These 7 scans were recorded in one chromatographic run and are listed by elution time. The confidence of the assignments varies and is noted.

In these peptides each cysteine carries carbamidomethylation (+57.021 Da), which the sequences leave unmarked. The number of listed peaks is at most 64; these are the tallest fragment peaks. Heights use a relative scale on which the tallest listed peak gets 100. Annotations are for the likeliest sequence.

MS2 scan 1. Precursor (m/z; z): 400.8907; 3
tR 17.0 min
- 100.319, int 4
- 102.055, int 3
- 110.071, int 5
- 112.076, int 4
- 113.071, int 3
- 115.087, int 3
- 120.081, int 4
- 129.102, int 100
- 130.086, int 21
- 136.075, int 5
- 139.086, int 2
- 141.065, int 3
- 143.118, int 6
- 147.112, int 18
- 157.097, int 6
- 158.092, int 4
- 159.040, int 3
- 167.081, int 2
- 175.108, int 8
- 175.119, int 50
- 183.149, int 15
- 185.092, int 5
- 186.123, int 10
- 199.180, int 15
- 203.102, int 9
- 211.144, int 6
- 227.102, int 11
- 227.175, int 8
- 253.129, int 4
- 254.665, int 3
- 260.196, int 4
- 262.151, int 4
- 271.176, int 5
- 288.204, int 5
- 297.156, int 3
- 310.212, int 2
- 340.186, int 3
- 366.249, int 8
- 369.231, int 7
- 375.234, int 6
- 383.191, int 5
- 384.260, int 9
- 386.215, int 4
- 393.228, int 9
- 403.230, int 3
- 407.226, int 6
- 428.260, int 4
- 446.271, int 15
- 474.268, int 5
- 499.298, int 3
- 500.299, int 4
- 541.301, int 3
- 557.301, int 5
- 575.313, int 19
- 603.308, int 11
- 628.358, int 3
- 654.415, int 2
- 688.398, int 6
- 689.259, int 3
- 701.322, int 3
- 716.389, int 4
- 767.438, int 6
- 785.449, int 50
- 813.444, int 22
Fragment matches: {"imm. E": 102.06, "y1-NH3": 158.09, "a2": 175.11, "y1": 175.12, "b2-H2O": 185.09, "b2": 203.10, "y2-NH3": 271.18, "y2": 288.20, "int. PIE": 340.19, "y3": 375.23, "y7^2+": 393.23, "y4-H2O": 428.26, "y4": 446.27, "y10-H2O^2+": 541.30, "y5-H2O": 557.30, "y5": 575.31, "y6": 688.40, "y7-H2O": 767.44, "y7": 785.45}
Shortlist:
* TTGK(+27.99)PIEASIR	fair, 70%
* (+27.99)-TTGKPIEASIR	speculative, 10%
* something unlisted	speculative, 20%
Localization is not certain.
Observed mass: 1199.650 Da

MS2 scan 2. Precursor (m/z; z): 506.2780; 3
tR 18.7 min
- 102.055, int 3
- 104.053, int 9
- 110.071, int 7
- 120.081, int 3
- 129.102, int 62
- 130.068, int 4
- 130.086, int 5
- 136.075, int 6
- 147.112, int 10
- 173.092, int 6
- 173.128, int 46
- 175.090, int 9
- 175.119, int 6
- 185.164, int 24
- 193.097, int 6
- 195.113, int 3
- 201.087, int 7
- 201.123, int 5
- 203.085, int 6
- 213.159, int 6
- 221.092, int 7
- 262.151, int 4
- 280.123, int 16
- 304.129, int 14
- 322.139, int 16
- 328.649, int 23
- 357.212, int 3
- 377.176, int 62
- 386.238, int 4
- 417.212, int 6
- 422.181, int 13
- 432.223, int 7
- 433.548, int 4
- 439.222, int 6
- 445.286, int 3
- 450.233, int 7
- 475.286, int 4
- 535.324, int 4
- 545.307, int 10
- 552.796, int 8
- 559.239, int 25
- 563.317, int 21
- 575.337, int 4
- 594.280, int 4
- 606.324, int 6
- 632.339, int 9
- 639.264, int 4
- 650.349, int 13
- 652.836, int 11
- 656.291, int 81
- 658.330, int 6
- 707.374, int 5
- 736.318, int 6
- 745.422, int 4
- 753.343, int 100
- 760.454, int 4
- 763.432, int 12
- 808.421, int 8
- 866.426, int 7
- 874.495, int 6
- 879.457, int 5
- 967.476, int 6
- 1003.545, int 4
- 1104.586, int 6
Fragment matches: {"imm. E": 102.06, "y1-H2O": 129.10, "y1-NH3": 130.09, "y1": 147.11, "a2": 185.16, "b2": 213.16, "y3-H2O": 357.21, "y10^2+": 552.80, "y5": 575.34, "y12^2+": 652.84, "y7": 760.45, "y8": 874.50, "y9": 1003.55, "y10": 1104.59}
Shortlist:
* VIAETENGKTVT(+27.99)VK	speculative, 30%
* VIAETENGKT(+27.99)VTVK	speculative, 5%
* something unlisted	fair, 65%
Localization is not certain.
Observed mass: 1515.812 Da

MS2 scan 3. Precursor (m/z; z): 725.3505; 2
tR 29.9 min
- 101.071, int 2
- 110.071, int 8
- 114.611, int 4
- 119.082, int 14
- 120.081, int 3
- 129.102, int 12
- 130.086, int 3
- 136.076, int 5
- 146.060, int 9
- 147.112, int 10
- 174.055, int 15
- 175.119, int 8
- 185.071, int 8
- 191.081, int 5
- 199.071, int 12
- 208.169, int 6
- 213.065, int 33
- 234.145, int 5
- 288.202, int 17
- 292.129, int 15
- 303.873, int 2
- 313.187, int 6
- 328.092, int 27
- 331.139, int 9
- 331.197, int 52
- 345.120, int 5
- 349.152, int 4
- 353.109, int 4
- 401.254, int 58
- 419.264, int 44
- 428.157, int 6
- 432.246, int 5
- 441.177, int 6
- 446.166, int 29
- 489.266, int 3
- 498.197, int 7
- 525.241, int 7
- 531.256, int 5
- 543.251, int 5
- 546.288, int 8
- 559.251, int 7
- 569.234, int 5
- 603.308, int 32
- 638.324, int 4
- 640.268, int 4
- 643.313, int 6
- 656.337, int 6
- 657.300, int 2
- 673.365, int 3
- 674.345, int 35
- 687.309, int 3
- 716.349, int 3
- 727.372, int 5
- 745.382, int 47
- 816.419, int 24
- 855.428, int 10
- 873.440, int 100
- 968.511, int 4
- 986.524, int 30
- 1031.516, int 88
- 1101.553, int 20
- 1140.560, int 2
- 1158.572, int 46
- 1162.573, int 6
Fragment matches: {"y1-H2O": 129.10, "y1-NH3": 130.09, "y1": 147.11, "y2": 234.15, "b2": 292.13, "y3-H2O": 313.19, "b3-H2O": 331.14, "y3": 331.20, "b3": 349.15, "y4": 432.25, "b4-H2O": 446.17, "y5": 489.27, "y6": 546.29, "b5-H2O": 559.25, "y7": 603.31, "y8-H2O": 656.34, "y8": 674.35, "b7-H2O": 687.31, "p-H2O^2+": 716.35, "y9-H2O": 727.37, "y9": 745.38, "y10": 816.42, "y11-H2O": 855.43, "y11": 873.44, "y12-H2O": 968.51, "y12": 986.52, "y13": 1101.55, "y14-H2O": 1140.56, "y14": 1158.57}
Shortlist:
* TW(+3.99)GDLGAAAGGGTPSK	good, 90%
Monoisotopic mass: 1448.6896 Da
Observed mass: 1448.686 Da

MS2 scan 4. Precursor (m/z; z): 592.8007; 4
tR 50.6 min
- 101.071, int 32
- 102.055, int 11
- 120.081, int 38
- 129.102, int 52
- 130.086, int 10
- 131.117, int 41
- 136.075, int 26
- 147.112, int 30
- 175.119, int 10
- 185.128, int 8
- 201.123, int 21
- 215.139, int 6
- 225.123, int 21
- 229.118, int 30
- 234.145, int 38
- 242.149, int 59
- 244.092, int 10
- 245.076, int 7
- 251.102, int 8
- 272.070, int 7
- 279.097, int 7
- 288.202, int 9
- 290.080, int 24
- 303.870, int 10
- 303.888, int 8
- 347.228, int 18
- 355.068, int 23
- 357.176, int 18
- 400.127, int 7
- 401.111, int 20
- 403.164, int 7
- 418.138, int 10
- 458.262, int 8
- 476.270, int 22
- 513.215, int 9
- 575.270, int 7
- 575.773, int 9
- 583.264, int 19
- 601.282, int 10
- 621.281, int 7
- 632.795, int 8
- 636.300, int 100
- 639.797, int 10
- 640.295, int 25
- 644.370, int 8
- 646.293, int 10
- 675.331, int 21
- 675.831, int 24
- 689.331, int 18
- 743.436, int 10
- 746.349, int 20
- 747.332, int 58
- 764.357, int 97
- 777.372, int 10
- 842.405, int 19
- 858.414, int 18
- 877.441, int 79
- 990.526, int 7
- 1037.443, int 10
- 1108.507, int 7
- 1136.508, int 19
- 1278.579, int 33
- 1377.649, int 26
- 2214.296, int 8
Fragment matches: {"imm. Q": 101.07, "imm. E": 102.06, "y1-H2O": 129.10, "y1-NH3": 130.09, "imm. Y": 136.08, "y1": 147.11, "int. IS": 201.12, "b2-NH3": 225.12, "int. VE": 229.12, "y2": 234.15, "b2": 242.15, "int. QD": 244.09, "int. DE": 245.08, "int. DY-CO": 251.10, "int. CE-H2O": 272.07, "int. DY": 279.10, "int. CE": 290.08, "y3": 347.23, "b3": 357.18, "int. QCE-H2O": 400.13, "int. CEI": 403.16, "int. QCE": 418.14, "y4-H2O": 458.26, "y4": 476.27, "b10^2+": 575.27, "b10^2+ isotope": 575.77, "b5": 621.28, "y5": 636.30, "b11^2+": 639.80, "b11^2+ isotope": 640.30, "b12^2+": 689.33, "y6-H2O": 746.35, "y6-NH3": 747.33, "y6": 764.36, "b7": 777.37, "y7": 877.44, "y8": 990.53, "b11": 1278.58, "b12": 1377.65}
Shortlist:
* LQDYTGVEKDEVILQCEISK selected as M+1	firm, 99%
Monoisotopic mass: 2366.1675 Da
Observed mass: 2367.174 Da (M+1 peak)

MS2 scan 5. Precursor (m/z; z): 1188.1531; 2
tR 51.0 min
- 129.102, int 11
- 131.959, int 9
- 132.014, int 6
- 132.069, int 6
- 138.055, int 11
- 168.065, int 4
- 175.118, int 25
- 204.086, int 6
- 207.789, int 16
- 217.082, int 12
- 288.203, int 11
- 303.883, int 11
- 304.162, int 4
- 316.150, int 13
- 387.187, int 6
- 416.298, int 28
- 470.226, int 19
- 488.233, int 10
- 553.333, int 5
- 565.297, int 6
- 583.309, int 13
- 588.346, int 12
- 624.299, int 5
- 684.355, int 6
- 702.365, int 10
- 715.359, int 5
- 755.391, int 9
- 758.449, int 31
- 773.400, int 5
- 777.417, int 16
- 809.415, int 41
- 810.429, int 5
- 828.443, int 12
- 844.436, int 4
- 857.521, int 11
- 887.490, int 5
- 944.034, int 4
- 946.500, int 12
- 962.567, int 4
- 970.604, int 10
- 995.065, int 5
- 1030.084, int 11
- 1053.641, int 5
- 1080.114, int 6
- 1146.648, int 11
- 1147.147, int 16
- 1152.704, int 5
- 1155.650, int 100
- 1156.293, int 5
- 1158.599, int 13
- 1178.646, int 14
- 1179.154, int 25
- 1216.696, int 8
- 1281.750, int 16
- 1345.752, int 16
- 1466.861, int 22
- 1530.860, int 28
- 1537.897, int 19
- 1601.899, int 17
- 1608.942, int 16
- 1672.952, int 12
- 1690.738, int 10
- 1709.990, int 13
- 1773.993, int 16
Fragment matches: {"y1": 175.12, "b2": 217.08, "y2": 288.20, "b3": 316.15, "b4": 387.19, "y3": 416.30, "b5-H2O": 470.23, "b5": 488.23, "b6-H2O": 583.31, "y5": 588.35, "b7-H2O": 684.36, "b7": 702.37, "b8-H2O": 755.39, "y7": 758.45, "b8": 773.40, "b17-H2O^2+": 828.44, "b9": 844.44, "y8": 857.52, "y17^2+": 887.49, "y18^2+": 944.03, "y9": 970.60, "y20^2+": 1030.08, "y10-CH4SO": 1053.64, "y11-CH4SO": 1152.70, "p-CH4SO^2+": 1155.65, "b12": 1158.60, "p-H2O^2+": 1178.65, "p-NH3^2+": 1179.15, "y11": 1216.70, "y12-CH4SO": 1281.75, "y12": 1345.75, "y14-CH4SO": 1466.86, "y14": 1530.86, "y15-CH4SO": 1537.90, "y15": 1601.90, "y16-CH4SO": 1608.94, "y16": 1672.95, "y17-CH4SO": 1709.99, "y17": 1773.99}
Shortlist:
* SEVATLTAAGKEVM(+15.99)LVGIGDKIR selected as M+1	firm, 99%
Monoisotopic mass: 2373.2937 Da
Observed mass: 2374.292 Da (M+1 peak)

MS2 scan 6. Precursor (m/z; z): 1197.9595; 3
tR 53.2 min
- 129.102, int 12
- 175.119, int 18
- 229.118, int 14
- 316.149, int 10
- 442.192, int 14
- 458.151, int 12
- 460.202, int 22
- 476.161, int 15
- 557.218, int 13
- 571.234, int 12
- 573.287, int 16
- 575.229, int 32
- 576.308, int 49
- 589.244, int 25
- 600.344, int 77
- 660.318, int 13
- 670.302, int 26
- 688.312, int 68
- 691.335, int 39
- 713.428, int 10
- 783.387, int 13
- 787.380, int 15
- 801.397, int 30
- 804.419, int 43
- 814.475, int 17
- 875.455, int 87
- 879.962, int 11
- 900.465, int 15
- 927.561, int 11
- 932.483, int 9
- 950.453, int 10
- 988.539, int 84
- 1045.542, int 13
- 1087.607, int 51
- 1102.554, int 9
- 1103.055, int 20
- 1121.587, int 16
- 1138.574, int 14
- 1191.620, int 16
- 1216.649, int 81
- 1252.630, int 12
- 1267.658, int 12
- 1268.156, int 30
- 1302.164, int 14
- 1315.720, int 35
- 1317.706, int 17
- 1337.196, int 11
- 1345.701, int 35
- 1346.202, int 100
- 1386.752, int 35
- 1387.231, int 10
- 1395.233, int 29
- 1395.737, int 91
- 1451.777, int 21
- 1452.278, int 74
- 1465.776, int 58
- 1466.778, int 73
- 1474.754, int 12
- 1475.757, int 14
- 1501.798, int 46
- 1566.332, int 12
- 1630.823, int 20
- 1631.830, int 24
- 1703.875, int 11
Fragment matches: {"y1": 175.12, "b2": 229.12, "b3": 316.15, "b5-H2O": 442.19, "b5": 460.20, "b6-H2O": 571.23, "y5": 576.31, "b6": 589.24, "a7": 660.32, "b7-H2O": 670.30, "b7": 688.31, "y6": 691.34, "b8-H2O": 783.39, "b8": 801.40, "y7": 804.42, "y8": 875.46, "y16^2+": 879.96, "b9": 900.47, "y9": 988.54, "b19^2+": 1045.54, "y10": 1087.61, "b20^2+": 1103.06, "y31^3+": 1121.59, "b21^2+": 1138.57, "p-H2O^3+": 1191.62, "y11": 1216.65, "b23^2+": 1252.63, "y22^2+": 1268.16, "b24^2+": 1302.16, "y12": 1315.72, "y24-H2O^2+": 1337.20, "y24^2+": 1346.20, "y13": 1386.75, "y25^2+": 1395.74, "y26^2+": 1452.28, "y28^2+": 1566.33, "y15": 1630.82, "y15 isotope": 1631.83, "b16": 1703.88}
Shortlist:
* IDSGSEVIVGVN(+0.98)KYQLEKEDAVEVLAIDNTSVR selected as M+1	tentative, 60%
* IDSGSEVIVGVNKYQ(+0.98)LEKEDAVEVLAIDNTSVR selected as M+1	speculative, 15%
* IDSGSEVIVGVNKYQLEKEDAVEVLAIDNTSVR selected as M+2	speculative, 10%
The 1 Da shift has two readings: isotope or deamidation.
Observed mass: 3590.857 Da (M+1 peak)

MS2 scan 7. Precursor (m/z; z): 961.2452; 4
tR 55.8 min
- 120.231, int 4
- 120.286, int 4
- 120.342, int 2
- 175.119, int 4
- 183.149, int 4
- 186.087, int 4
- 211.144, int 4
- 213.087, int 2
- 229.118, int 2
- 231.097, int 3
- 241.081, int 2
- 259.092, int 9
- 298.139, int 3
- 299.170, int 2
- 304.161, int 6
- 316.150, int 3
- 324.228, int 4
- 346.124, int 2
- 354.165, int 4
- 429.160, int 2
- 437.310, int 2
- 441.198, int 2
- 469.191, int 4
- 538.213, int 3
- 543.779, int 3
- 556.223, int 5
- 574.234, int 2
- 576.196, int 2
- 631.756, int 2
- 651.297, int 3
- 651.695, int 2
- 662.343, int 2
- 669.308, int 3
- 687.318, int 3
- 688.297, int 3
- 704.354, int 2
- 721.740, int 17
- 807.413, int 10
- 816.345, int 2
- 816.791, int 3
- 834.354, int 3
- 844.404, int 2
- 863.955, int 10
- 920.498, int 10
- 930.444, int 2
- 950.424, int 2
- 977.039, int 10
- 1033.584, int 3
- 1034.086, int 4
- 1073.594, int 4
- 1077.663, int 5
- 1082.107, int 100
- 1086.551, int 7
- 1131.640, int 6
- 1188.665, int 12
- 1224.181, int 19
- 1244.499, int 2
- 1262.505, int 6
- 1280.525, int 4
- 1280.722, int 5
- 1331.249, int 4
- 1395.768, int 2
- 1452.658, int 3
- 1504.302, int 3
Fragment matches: {"y1": 175.12, "int. PI-CO": 183.15, "int. AN": 186.09, "int. PI": 211.14, "int. LD": 229.12, "a2": 231.10, "b2-H2O": 241.08, "b2": 259.09, "int. PEA": 298.14, "int. IAN": 299.17, "y2": 304.16, "int. LDS": 316.15, "int. PIL": 324.23, "int. TDE": 346.12, "b3-H2O": 354.17, "int. PILI": 437.31, "b4-H2O": 469.19, "y9^2+": 543.78, "b5-H2O": 556.22, "b5": 574.23, "y17^3+": 651.70, "b6-H2O": 669.31, "b6": 687.32, "y6": 704.35, "y19^3+": 721.74, "y14^2+": 807.41, "b7-H2O": 816.35, "b7": 834.35, "y15^2+": 863.96, "y16^2+": 920.50, "y8": 930.44, "y17^2+": 977.04, "y18^2+": 1033.58, "y18^2+ isotope": 1034.09, "y19-NH3^2+": 1073.59, "y19^2+": 1082.11, "y9": 1086.55, "y20^2+": 1131.64, "y21^2+": 1188.67, "y22^2+": 1224.18, "b11-H2O": 1262.51, "b11": 1280.53, "y23^2+": 1280.72, "y24^2+": 1331.25, "y25^2+": 1395.77}
Shortlist:
* EELDSLM(+15.99)TDETIANVPILILGNKIDRPEAISEER selected as M+2	firm, 99%
Monoisotopic mass: 3838.9510 Da
Observed mass: 3840.952 Da (M+2 peak)

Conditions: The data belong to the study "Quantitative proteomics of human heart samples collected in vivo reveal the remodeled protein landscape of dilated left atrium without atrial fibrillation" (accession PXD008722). Biological source: Homo sapiens. Experimental condition: material: right atrium biopsy; clinical group: mitral valve regurgitation; fraction: 12. The sample was digested using trypsin. MS/MS on Q Exactive, fragmentation by HCD.